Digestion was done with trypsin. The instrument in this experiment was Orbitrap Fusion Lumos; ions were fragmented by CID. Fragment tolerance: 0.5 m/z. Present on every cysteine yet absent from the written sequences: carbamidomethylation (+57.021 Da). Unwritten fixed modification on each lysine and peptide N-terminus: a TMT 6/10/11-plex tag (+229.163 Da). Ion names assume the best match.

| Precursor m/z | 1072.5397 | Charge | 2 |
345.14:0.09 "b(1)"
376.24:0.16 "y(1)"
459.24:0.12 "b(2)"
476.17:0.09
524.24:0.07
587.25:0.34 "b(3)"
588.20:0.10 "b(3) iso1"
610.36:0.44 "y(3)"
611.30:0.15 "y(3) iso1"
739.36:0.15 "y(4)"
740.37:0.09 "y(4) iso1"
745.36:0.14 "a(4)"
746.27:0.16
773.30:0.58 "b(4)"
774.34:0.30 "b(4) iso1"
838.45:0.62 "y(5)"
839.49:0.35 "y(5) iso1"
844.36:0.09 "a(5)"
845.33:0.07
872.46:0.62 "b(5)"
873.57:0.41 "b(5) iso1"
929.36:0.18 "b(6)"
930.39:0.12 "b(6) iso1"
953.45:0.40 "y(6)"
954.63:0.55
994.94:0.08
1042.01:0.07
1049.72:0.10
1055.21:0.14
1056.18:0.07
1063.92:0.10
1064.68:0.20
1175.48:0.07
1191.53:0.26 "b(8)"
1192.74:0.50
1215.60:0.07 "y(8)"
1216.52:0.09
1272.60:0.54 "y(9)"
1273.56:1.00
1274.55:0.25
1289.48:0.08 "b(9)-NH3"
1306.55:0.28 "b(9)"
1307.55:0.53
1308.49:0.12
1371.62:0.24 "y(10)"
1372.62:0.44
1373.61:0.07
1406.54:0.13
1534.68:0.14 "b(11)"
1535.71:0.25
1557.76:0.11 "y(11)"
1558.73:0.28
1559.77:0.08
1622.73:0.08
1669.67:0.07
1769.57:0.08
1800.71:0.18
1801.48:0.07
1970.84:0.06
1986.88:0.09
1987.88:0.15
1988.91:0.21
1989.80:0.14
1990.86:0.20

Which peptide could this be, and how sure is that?
DNQWVGFDDVESFK (0.99)

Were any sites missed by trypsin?
No.